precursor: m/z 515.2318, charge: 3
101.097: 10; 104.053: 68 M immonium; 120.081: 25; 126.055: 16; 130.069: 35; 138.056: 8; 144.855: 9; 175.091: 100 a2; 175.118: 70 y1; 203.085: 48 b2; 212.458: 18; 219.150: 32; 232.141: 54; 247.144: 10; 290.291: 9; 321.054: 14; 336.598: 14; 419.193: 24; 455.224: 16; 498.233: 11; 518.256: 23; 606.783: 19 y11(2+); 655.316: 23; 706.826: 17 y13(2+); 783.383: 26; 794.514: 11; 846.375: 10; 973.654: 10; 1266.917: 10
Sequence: MAESGTASEYRGER
Confidence in the match: 90%
PTMs: none; Cleavages seen: 4 of 13; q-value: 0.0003; Protein: ATP-dependent helicase/deoxyribonuclease subunit B (addB, P23477); Position in protein: 143-156; Precursor neutral mass: 1542.674 Da; Residues the ladder does not order: S4-E13

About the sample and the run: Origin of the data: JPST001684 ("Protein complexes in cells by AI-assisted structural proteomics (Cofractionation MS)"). Biological source: Bacillus subtilis subsp. subtilis str. 168. Experimental condition: strain: 168. Peptides were generated by digestion with trypsin. Instrument: Q Exactive.